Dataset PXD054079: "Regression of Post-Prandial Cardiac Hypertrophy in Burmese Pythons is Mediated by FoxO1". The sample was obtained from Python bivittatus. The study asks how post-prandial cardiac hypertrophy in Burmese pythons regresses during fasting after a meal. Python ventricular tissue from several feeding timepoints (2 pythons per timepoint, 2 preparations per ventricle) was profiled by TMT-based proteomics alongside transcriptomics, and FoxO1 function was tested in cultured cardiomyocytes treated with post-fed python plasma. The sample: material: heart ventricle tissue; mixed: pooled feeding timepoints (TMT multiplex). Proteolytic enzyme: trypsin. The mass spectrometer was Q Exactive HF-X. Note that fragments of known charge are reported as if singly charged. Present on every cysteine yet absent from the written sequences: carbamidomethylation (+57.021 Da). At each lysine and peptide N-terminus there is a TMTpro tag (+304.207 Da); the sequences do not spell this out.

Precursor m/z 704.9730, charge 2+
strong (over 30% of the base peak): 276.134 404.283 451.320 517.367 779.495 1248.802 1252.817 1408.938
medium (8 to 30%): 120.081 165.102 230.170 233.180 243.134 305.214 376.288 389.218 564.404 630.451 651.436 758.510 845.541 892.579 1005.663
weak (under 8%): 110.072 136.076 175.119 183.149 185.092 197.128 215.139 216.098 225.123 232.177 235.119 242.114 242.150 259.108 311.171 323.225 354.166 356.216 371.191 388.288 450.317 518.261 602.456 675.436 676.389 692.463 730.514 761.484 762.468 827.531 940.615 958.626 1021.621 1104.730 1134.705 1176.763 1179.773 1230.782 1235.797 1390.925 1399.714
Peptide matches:
1. VLIQSLK, probability 0.60
2. VLLQSLK, probability 0.35
Neutral mass: 1407.931 Da
Peak labels for the leading candidate: int(QS) = 216.098; int(IQ) = 242.150; cleaved tag = 305.214; a1 = 376.288; b1 = 404.283; y1 = 451.320; b2 = 517.367; y2 = 564.404; a3 = 602.456; b3 = 630.451; y3 = 651.436; a4 = 730.514; b4 = 758.510; y4-H2O = 761.484; y4-NH3 = 762.468; y4 = 779.495; b5-H2O = 827.531; b5 = 845.541; y5 = 892.579; b6-H2O = 940.615; b6 = 958.626; y6 = 1005.663; precursor = 1408.938